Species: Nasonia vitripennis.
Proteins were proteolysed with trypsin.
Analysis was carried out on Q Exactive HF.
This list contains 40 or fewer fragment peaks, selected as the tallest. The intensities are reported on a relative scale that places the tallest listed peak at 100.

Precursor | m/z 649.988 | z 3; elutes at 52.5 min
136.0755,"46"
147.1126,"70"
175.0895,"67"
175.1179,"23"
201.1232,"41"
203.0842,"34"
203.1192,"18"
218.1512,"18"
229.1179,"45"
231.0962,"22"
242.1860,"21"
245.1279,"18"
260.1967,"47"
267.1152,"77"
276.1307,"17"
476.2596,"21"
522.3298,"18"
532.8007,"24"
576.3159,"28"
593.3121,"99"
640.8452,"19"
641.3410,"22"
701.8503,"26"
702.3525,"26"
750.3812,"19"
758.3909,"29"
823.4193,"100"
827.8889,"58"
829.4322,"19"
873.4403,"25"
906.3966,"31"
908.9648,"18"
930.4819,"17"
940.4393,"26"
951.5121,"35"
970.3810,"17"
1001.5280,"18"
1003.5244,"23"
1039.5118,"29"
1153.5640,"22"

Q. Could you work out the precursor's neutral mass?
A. Using (m/z − 1.00728) × 3, the mass is 1946.942 Da.

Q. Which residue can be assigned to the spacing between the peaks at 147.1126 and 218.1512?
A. For a gap of 71.0386, the match is alanine (A), with residue mass 71.0371.

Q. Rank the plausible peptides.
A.
1. MATELYTHATHVPFMAK, probability 99%

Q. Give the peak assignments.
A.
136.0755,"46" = Imm-Y
147.1126,"70" = y1
175.0895,"67" = a2
175.1179,"23" = ?
201.1232,"41" = y2-NH3
203.0842,"34" = b2
203.1192,"18" = ?
218.1512,"18" = y2
229.1179,"45" = ?
231.0962,"22" = ?
242.1860,"21" = ?
245.1279,"18" = ?
260.1967,"47" = ?
267.1152,"77" = ?
276.1307,"17" = ?
476.2596,"21" = ?
522.3298,"18" = ?
532.8007,"24" = ?
576.3159,"28" = ?
593.3121,"99" = y5
640.8452,"19" = ?
641.3410,"22" = ?
701.8503,"26" = y12++
702.3525,"26" = y12++ isotope
750.3812,"19" = ?
758.3909,"29" = y13++
823.4193,"100" = ?
827.8889,"58" = ?
829.4322,"19" = y7
873.4403,"25" = y15++
906.3966,"31" = ?
908.9648,"18" = y16++
930.4819,"17" = y8
940.4393,"26" = ?
951.5121,"35" = ?
970.3810,"17" = ?
1001.5280,"18" = y9
1003.5244,"23" = ?
1039.5118,"29" = ?
1153.5640,"22" = ?